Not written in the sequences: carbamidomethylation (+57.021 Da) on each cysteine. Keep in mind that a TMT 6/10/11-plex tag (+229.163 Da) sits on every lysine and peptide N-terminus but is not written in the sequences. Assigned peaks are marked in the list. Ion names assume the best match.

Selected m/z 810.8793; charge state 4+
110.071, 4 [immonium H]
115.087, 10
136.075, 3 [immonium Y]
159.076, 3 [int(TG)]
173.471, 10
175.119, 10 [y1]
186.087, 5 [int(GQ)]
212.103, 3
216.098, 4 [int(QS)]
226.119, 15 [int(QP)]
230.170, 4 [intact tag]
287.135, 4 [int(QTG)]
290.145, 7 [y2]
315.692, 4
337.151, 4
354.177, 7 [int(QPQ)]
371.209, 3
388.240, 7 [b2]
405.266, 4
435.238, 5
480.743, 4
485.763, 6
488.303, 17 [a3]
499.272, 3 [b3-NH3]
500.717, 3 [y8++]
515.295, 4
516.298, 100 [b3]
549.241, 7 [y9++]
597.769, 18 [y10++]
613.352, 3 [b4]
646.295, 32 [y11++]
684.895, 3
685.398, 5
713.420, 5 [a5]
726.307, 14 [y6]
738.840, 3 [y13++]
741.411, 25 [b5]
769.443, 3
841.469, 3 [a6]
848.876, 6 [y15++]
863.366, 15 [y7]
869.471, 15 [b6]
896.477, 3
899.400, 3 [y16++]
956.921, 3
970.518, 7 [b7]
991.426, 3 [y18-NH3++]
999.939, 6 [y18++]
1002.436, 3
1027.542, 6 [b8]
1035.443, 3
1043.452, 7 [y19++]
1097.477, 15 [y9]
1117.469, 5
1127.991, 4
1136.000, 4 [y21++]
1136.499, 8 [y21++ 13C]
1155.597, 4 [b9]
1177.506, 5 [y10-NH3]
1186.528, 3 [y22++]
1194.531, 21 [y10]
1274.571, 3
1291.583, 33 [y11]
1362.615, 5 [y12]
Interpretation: TGQPQQTGQSSNTGYNAPPPHHGSYEDR 99%
Modified residues: only the fixed ones
Backbone bonds with an ion: 21 of 27
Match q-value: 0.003
From protein: RRM domain-containing protein (CTHT_0048550, G0SB16)
Measured neutral mass: 3239.488 Da
Residues the ladder does not order: T1-G2, S11-N12, G14-Y15, G23-E26

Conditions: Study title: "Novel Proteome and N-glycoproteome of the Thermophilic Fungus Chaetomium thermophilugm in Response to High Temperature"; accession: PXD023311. Sample: Thermochaetoides thermophila. Conditions of this sample: strain: CGMCC 3.17990; material: mycelium; medium: CCM medium; time: 3 days growth; temperature: 30, 50 and 55 °C mixed in one TMT set; fraction: 4. Proteins were cut into peptides with trypsin. These are HCD spectra acquired on Q Exactive Plus.